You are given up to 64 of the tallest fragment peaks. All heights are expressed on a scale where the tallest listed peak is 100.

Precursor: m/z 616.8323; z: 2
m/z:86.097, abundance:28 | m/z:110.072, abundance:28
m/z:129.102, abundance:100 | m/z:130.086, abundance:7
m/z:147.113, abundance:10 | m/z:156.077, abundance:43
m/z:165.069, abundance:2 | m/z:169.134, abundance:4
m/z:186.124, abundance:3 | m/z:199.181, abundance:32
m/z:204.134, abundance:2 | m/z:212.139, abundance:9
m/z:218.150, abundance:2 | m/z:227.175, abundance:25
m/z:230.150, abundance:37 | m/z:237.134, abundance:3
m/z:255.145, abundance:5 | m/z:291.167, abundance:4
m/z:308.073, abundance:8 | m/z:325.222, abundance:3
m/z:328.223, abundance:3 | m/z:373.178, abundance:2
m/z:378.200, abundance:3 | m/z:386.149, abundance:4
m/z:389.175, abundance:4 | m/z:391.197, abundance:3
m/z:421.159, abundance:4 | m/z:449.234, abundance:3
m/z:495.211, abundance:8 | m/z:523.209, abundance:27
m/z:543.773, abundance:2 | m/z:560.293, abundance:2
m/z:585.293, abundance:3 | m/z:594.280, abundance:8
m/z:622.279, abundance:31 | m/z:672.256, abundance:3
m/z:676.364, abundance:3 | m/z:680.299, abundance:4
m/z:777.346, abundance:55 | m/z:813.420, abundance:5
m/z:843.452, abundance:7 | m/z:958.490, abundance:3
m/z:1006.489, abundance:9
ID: LLTKPGC[+57.0215]AHVH (confidence 99%)
Modified residues: carbamidomethylation on C7
Theoretical neutral mass: 1231.6496 Da
Intensity explained: 63%
Source protein: lysozyme (DPMN_110550, A0A9D4KC82)
Residues: 149-159
Protein's organism: Dreissena polymorpha
Precursor neutral mass: 1231.650 Da
Residues the ladder does not order: G6-H9
Interpreted peaks:
* 86.097 = imm L/I
* 110.072 = imm H
* 156.077 = y1
* 199.181 = a2
* 212.139 = int(TK-H2O)
* 227.175 = b2
* 230.150 = int(TK)
* 237.134 = y2-H2O
* 255.145 = y2
* 328.223 = b3
* 386.149 = int(PGC[+57.0215]A)
* 389.175 = y7++
* 523.209 = int(PGC[+57.0215]AH)
* 560.293 = y10++
* 622.279 = int(PGC[+57.0215]AHV)
* 680.299 = y6
* 777.346 = y7
* 1006.489 = y9

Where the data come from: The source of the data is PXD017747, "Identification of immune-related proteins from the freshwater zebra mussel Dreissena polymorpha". Species of origin: Dreissena polymorpha. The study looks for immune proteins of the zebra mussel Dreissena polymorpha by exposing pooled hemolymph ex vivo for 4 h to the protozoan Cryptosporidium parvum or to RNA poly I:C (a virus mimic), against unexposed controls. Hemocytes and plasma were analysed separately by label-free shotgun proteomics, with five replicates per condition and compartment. The digest was prepared with trypsin. Measurements were performed with Q Exactive HF as the instrument.